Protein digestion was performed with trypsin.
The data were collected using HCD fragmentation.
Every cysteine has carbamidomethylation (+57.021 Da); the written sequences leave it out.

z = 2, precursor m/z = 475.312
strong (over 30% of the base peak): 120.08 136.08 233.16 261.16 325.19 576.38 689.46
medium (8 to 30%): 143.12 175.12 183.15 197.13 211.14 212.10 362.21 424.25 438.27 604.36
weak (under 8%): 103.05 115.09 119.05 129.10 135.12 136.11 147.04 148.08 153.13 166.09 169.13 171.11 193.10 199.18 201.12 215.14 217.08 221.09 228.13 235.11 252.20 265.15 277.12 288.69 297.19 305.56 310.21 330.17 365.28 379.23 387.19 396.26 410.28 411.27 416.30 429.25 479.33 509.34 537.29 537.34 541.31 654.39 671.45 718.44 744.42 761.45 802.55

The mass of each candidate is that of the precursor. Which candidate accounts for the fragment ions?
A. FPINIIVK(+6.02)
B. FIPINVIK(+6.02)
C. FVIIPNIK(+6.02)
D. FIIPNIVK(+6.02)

Option D. How many b and y ions match? 4 for A, 6 for B, 2 for C and 9 for D.

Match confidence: 0.99
What each peak is: 120.08 -> F immonium; 135.12 -> y1-18; 136.11 -> y1-17; 153.13 -> y1; 183.15 -> IP-28 internal; 211.14 -> IP internal; 212.10 -> PN internal; 228.13 -> NI internal; 233.16 -> a2; 252.20 -> y2; 261.16 -> b2; 288.69 -> y5(2+); 325.19 -> IPN internal; 365.28 -> y3; 424.25 -> PNIV internal; 438.27 -> IIPN internal; 479.33 -> y4; 576.38 -> y5; 689.46 -> y6; 802.55 -> y7